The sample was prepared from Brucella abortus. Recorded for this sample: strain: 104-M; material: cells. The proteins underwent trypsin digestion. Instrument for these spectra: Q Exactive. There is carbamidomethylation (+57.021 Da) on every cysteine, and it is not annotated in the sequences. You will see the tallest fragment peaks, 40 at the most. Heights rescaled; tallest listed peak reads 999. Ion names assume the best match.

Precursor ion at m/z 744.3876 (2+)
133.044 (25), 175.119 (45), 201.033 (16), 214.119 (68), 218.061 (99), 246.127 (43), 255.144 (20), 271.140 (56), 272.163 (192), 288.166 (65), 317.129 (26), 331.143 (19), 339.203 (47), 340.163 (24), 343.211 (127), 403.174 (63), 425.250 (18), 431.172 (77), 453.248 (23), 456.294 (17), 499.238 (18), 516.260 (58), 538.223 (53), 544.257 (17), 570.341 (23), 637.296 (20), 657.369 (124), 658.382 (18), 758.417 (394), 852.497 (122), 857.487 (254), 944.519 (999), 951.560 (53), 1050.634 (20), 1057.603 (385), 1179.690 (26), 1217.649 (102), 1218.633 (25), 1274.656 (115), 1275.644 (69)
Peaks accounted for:
- y1, 175.119
- y3, 343.211
- y4, 456.294
- y5, 570.341
- y6, 657.369
- y7, 758.417
- y8, 857.487
- y9, 944.519
- y10, 1057.603
- y12, 1274.656
- b3, 214.119
- b4, 271.140
- b5, 431.172
- b6, 544.257
- y2-NH3, 255.144
- a5, 403.174
- a6, 516.260
- int. GC, 218.061
- int. VGC, 317.129
- int. GCI, 331.143
- imm C(cam), 133.044
Possible sequences:
1. GGVGCISVTSNIAPR [very strong, 99%]
Modified residues: only the fixed ones; Error: +3.0 ppm; Backbone bonds with an ion: 11 of 14; Protein: 4-hydroxy-tetrahydrodipicolinate synthase (dapA, Q57E96); Species: Brucella abortus; Precursor neutral mass: 1486.761 Da; Cleavage: one end was not made by the enzyme